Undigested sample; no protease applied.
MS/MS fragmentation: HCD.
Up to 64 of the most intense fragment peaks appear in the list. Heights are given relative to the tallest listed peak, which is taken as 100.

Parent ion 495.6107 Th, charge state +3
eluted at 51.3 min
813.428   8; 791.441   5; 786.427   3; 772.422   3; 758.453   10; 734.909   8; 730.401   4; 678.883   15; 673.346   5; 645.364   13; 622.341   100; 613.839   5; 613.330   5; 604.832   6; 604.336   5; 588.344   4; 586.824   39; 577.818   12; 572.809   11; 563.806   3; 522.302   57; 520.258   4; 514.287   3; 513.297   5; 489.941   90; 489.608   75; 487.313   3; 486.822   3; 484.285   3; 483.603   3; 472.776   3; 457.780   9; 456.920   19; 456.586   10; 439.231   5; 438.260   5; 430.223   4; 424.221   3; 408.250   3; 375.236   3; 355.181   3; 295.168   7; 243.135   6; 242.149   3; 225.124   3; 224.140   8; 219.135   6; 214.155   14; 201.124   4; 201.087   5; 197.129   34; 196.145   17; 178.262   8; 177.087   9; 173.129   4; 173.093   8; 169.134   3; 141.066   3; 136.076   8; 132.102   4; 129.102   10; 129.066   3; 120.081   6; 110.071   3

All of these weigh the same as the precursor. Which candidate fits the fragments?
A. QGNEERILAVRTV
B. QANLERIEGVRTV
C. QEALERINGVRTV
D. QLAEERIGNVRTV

D, namely QLAEERIGNVRTV.

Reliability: high, 99%
Annotated peaks:
622.341: y11++
489.941: parent-NH3+++
489.608: parent-H2O+++
522.302: y9++
586.824: y10++
678.883: y12++
214.155: a2
645.364: y6
577.818: y10-H2O++
758.453: y7
457.780: y8++
224.140: b2-H2O
173.093: internal AE-CO
219.135: y2
201.087: internal AE
513.297: y9-H2O++
613.330: y11-H2O++
201.124: y2-H2O
588.344: y5
355.181: b6-H2O++
424.221: b4-H2O
225.124: b2-NH3
375.236: y3
242.149: b2